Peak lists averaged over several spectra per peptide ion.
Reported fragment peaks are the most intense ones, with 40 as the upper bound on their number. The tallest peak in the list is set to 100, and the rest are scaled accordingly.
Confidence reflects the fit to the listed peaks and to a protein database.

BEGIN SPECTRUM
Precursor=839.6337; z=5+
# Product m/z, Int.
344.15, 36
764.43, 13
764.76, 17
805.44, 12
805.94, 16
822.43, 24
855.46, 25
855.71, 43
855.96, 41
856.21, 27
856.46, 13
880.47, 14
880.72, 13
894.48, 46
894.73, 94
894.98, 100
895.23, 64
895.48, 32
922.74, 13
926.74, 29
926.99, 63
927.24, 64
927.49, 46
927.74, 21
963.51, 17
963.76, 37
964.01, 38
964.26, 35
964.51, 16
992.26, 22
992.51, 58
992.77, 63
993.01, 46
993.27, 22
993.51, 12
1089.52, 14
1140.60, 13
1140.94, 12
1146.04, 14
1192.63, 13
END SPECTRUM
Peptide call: DLDFEGVSELEIVREGDSIILRPVRPTWGSFLEYEK
Probability correct: 0.60
Alternatives: -
Peak identities:
344.15  b(3)
764.76  y(19)(3+)
894.98  b(16)(2+) or b(24)(3+)
992.51  b(9)
1140.60  y(9)-H2O or y(29)(3+)
1146.04  y(19)(2+)
1192.63  y(31)(3+)

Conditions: Organism(s): Escherichia coli. Fragmentation mode: HCD. Fragments were measured at unit resolution, so match them within 0.5 m/z.